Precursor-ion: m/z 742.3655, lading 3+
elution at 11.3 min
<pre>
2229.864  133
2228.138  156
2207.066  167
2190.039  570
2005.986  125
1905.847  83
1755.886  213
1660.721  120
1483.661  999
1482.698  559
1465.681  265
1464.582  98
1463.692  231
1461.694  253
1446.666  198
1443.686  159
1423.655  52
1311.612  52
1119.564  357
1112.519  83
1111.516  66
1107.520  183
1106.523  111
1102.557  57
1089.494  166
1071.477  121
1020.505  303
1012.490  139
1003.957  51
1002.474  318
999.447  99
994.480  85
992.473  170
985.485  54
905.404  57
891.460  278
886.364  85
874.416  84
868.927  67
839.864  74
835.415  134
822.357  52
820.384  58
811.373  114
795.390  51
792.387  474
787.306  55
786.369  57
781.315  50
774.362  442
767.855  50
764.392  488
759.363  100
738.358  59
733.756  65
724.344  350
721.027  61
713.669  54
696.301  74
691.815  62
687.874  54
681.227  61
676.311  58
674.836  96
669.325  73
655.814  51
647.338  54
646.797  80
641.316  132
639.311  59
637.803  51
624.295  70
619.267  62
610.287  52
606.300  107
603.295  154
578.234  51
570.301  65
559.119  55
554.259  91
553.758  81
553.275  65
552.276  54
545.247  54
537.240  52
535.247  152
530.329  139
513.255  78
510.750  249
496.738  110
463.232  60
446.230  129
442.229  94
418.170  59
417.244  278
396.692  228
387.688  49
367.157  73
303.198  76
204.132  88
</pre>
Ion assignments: nothing assigned
Assignment: no confident match
Neutral mass: 2224.075 Da

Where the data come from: Protease used: trypsin. Fragmentation by CID; spectra measured on timsTOF Pro.